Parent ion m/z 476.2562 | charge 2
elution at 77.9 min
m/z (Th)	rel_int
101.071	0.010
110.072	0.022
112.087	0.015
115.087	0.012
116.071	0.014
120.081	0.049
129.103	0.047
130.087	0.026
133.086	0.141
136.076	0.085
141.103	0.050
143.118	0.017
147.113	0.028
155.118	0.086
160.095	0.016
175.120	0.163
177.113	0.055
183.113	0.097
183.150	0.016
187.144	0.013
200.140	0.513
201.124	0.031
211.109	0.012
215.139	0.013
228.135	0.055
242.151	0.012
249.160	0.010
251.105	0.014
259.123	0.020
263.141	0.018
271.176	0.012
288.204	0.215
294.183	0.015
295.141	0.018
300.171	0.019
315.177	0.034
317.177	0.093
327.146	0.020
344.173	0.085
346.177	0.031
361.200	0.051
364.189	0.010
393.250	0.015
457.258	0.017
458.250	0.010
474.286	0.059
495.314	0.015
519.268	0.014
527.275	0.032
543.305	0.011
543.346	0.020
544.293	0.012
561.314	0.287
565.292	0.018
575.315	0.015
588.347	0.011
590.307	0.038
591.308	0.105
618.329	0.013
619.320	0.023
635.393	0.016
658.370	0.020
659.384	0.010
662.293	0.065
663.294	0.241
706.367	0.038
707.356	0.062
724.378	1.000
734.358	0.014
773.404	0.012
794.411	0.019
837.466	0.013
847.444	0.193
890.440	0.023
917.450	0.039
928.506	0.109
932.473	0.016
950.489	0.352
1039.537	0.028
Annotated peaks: {"175.120": "y1+", "361.200": "y2+", "474.286": "y3+", "561.314": "y4+", "724.378": "y5+", "837.466": "y6+", "228.135": "b2+", "591.308": "b5+", "344.173": "y2-NH3+", "457.258": "y3-NH3+", "543.305": "y4-H2O+", "544.293": "y4-NH3+", "706.367": "y5-H2O+", "707.356": "y5-NH3+", "211.109": "b2-NH3+", "200.140": "a2+", "183.113": "int SL-H2O", "201.124": "int SL", "251.105": "int YS", "300.171": "int LW", "346.177": "int IYS-H2O", "364.189": "int IYS", "112.087": "immonium R-NH3", "136.076": "immonium Y"}
Peptide call: NIYSLWR
Estimated confidence: 99%
Calculated monoisotopic mass: 950.4974 Da; Intensity explained: 53%; Bond coverage: 6 of 6; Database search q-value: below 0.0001; Source protein: Uncharacterized protein (g.26268, A0A1B6EI28); Residues: 177-183; Neutral mass: 950.498 Da; Residues whose order the peaks leave open: none

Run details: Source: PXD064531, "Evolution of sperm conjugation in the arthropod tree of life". Sample details: organism: Cuerna striata; material: spermatostyles (pooled from several males); extract: SDS-PAGE gel slice, in-gel tryptic digest; fraction: gel slice 2. Digested with trypsin. Measured on Orbitrap Fusion Lumos.